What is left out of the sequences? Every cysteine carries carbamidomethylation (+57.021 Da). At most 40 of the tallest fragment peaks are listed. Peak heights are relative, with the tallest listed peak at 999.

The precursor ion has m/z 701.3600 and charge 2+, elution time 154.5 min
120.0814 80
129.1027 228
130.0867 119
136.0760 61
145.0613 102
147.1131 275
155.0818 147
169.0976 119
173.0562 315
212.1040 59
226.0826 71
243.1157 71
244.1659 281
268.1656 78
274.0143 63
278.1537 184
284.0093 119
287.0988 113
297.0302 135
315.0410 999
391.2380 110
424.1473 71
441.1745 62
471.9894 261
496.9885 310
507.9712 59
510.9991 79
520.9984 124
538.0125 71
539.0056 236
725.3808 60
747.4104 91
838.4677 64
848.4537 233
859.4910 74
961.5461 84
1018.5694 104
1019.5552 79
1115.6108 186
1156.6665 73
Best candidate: (carb)-ENPGLTQDIIMK (confident, 99%)
Modified residues: carbamylation on the N-terminus; Molecular formula: C59H100N16O21S; Theoretical neutral mass: 1400.6970 Da; Error: +6.0 ppm; Matched intensity: 39%; Bond coverage: 9 of 11; Protein: Programmed cell death protein 10 (PDCD10, Q9BUL8); Protein positions: 54-65; Species: Homo sapiens
Explained peaks:
| m/z | ion |
|---|---|
| 129.10 | y1-H2O |
| 130.09 | y1-NH3 |
| 145.06 | a1 |
| 147.11 | y1 |
| 173.06 | b1 |
| 268.17 | internal PGL |
| 278.15 | y2 |
| 287.10 | b2 |
| 391.24 | y3 |
| 424.15 | b4-NH3 |
| 441.17 | b4 |
| 747.41 | y6 |
| 848.45 | y7 |
| 961.55 | y8 |
| 1018.57 | y9 |
| 1115.61 | y10 |

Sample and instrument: Taxon: Homo sapiens. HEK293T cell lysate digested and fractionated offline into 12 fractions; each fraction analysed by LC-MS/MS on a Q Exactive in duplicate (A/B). Conditions of this sample: strain: HEK293T; material: cells; method: Q Exactive, data-dependent MS/MS. Proteolysis was carried out with trypsin. Fragmentation | HCD.